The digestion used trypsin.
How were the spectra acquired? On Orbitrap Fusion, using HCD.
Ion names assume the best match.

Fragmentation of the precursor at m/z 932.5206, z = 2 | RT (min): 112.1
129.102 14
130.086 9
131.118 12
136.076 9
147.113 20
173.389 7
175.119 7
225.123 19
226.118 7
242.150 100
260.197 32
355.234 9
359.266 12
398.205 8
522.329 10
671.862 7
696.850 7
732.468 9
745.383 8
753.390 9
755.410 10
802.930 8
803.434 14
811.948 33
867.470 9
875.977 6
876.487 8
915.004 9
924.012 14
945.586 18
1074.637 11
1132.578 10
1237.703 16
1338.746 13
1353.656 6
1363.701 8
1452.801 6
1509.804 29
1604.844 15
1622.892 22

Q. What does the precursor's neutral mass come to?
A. In daltons, 1863.027, from (m/z − 1.00728) × 2.

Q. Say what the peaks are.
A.
147.113: y1
260.197: y2
359.266: y3
522.329: y4
732.468: y6
945.586: y8
1074.637: y9
1237.703: y10
1338.746: y11
1452.801: y12
1509.804: y13
755.410: y13++
1622.892: y14
811.948: y14++
875.977: y15++
242.150: b2
355.234: b3
1132.578: b10
671.862: b12++
753.390: b13++
1604.844: b14
802.930: b14++
129.102: y1-H2O
130.086: y1-NH3
803.434: y14-NH3++
867.470: y15-NH3++
225.123: b2-NH3
924.012: prec-NH3++
136.076: immonium Y

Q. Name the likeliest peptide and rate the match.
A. IQIGNTYEGRPIYVLK
Probability correct: 0.99

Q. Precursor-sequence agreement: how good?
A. Error in ppm: +0.7 (calculated m/z 932.5200).

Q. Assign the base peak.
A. Ion b2 is the peak at m/z 242.150: the first 2 residues (IQ), charge 1+.

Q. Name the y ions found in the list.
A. y1, y2, y3, y4, y6, y8, y9, y10, y11, y12, y13, y14 and y15.